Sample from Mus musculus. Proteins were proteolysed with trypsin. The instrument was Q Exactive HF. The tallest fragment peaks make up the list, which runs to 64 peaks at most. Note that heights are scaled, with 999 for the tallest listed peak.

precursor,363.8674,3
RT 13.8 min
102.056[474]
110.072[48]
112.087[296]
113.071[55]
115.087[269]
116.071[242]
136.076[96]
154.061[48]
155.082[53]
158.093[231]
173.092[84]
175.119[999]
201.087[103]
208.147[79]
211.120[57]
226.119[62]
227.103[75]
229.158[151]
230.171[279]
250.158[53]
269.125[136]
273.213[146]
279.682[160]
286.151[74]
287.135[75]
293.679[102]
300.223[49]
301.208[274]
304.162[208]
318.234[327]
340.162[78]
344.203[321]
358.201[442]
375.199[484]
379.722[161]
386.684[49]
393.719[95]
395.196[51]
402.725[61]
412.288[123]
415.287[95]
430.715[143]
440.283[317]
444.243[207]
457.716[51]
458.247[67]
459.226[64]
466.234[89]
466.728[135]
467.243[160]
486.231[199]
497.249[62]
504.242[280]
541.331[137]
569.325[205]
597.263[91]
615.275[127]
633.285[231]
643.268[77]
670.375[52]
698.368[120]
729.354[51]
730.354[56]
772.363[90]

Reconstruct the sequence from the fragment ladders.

In neutral form, the 3+ precursor at m/z 363.8674 has a mass of 1088.580 Da.

y ions: C-terminus first, starting mass water plus a proton (19.018):
y1 175.119: +156.101 = R
y2 304.162: +129.043 = E
y3 375.199: +71.037 = A
y4 504.242: +129.043 = E
y5 633.285: +129.043 = E
Last y ion to whole peptide (MH+): 456.30 = a gap that fits A + R, or L/I + N, or Q + V, after taking off the terminal +229.16 (order open)

Putting the steps together: [456.30 Da]EEAER. This is not a full sequence.

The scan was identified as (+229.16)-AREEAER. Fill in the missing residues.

- (+229.16)-AR: calculated 456.301, observed 456.30
The peptide's calculated mass is 1088.578 Da.

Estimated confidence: 99%
Annotation:
102.056: E immonium
112.087: R-NH3 immonium
158.093: y1-NH3
173.092: int EA-CO
175.119: y1
201.087: int EA
229.158: b2++
230.171: tag ion
273.213: a1
286.151: y2-H2O
287.135: y2-NH3
293.679: b3++
301.208: b1
304.162: y2
358.201: b4++
375.199: y3
386.684: y6-NH3++
393.719: b5++
395.196: y6++
440.283: b2-NH3
486.231: y4-H2O
504.242: y4
569.325: b3-NH3
615.275: y5-H2O
633.285: y5
698.368: b4-NH3
772.363: y6-NH3